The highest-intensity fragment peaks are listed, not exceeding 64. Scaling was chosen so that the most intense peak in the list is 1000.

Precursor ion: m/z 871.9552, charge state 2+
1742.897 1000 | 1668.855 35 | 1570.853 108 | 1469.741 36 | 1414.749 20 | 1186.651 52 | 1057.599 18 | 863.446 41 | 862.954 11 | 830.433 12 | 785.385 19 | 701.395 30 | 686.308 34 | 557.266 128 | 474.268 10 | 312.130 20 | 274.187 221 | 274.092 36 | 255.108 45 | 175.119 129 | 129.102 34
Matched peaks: 175.119 -> y1 | 274.187 -> y2 | 312.130 -> b2-NH3 | 474.268 -> y4 | 557.266 -> b4 | 686.308 -> b5 | 701.395 -> y6 | 785.385 -> b6 | 830.433 -> y7 | 862.954 -> prec-H2O²⁺ | 863.446 -> prec-NH3²⁺ | 1057.599 -> y9 | 1186.651 -> y10 | 1414.749 -> y12 | 1469.741 -> b12 | 1570.853 -> y13 | 1742.897 -> prec
Putative IDs:
* [Carbamidomethyl]-DRLDEVKEQVAEVR [0.80]
* D[Carbamidomethyl]RLDEVKEQVAEVR [0.10]
From protein: Apolipoprotein E (APOE, P02649)
Position in protein: 245-258
Observed mass: 1741.896 Da

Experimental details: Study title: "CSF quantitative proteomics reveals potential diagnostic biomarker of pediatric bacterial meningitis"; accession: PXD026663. The biological source of the sample is Homo sapiens. Recorded for this sample: material: cerebrospinal fluid. Proteolytic enzyme: trypsin. Instrument | Q Exactive. Note that fragments of known charge are reported as if singly charged.